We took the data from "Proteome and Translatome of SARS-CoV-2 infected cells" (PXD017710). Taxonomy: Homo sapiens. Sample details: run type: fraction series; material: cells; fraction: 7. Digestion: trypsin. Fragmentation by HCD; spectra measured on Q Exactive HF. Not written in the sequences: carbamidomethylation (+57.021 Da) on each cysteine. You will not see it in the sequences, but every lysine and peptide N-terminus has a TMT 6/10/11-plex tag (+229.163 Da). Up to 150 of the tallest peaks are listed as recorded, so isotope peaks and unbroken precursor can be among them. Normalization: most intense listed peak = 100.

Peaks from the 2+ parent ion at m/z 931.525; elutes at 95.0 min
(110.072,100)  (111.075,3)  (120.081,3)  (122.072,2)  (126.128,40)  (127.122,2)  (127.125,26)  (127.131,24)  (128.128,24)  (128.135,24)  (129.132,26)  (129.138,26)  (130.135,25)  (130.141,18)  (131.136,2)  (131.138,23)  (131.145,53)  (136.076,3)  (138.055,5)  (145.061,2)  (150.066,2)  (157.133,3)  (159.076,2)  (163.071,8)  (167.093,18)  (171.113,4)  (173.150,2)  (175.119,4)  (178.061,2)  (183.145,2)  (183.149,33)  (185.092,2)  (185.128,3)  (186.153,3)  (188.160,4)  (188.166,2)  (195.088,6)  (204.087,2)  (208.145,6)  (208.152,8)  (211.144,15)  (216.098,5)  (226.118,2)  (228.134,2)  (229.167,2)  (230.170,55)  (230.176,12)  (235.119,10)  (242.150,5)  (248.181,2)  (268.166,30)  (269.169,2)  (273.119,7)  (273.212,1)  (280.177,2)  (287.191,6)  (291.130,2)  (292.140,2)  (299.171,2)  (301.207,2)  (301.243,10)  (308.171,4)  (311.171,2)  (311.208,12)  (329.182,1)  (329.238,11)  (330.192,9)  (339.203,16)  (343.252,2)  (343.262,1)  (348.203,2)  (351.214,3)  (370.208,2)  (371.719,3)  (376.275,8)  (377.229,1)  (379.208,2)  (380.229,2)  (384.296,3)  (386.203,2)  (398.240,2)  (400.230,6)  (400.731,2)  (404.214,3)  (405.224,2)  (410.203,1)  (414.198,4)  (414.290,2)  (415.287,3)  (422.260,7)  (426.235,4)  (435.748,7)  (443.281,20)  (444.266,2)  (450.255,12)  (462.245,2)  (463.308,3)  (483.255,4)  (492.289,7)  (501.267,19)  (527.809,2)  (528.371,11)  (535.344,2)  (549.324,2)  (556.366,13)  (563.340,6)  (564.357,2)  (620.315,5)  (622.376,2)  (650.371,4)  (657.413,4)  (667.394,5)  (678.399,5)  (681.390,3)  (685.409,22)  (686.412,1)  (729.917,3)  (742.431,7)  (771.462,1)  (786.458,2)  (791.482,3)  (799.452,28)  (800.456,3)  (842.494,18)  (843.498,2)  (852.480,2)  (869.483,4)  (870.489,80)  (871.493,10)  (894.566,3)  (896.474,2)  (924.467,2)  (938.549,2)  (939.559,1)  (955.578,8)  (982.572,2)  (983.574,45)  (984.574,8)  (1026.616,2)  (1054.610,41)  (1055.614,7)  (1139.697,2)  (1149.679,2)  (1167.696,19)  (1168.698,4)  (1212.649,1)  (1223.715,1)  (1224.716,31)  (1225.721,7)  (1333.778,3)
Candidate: VNIEGGAIALGHPLGASG (secure)
Monoisotopic mass: 1861.0261 Da; Explained intensity: 83%; Source protein: Acetyl-CoA acetyltransferase, cytosolic (ACAT2, Q9BWD1); Cleavage: one end was not made by the enzyme; Residues the ladder does not order: G15-A16, S17-G18
Ion assignments: 110.072 (immonium H), 870.489 (b7), 230.170 (intact tag), 131.145 (reporter), 983.574 (b8), 1054.610 (b9), 126.128 (reporter), 183.149 (int. PL-28), 1224.716 (b11), 268.166 (int. PLG), 799.452 (b6), 129.132 (reporter), 127.125 (reporter), 129.138 (reporter), 130.135 (reporter), 128.128 (reporter), 128.135 (reporter), 127.131 (reporter), 131.138 (reporter), 685.409 (b4), 443.281 (b2), 501.267 (y6), 1167.696 (b10), 130.141 (reporter), 842.494 (a7), 167.093 (int. GH-28), 339.203 (int. PLGA), 211.144 (int. PL), 556.366 (b3), 528.371 (a3), 329.238 (b1), 301.243 (a1), 235.119 (int. HP), 871.493 (b7 isotope), 984.574 (b8 isotope), 163.071 (y2), 955.578 (a8), 273.119 (y4-18), 1225.721 (b11 isotope), 1055.614 (b9 isotope), 742.431 (b5), 195.088 (int. GH), 620.315 (y7-18), 667.394 (b4-18), 242.150 (int. GAI), 216.098 (y3-18), 657.413 (a4), 1168.698 (b10 isotope), 483.255 (y6-18), 308.171 (int. LGH), 414.198 (int. NIEG), 426.235 (int. PLGAS), 171.113 (int. LG), 404.214 (y5), 681.390 (b12^2), 415.287 (a2), 800.456 (b6 isotope), 185.128 (int. AI), 111.075 (immonium H isotope), 729.917 (b13^2), 157.133 (int. AI-28), 405.224 (int. LGHP), 145.061 (y2-18), 843.498 (a7 isotope), 852.480 (b7-18), 386.203 (y5-18), 291.130 (y4), 379.208 (int. ALGH), 269.169 (int. PLG isotope), 228.134 (int. NI), 131.136 (reporter), 159.076 (int. AS), 1139.697 (a10), 348.203 (int. HPL), 1026.616 (a9), 299.171 (int. GGAI), 292.140 (int. GHP), 1149.679 (b10-18), 127.122 (reporter), 786.458 (b14^2), 329.182 (int. LGAS), 686.412 (b4 isotope), 771.462 (a6)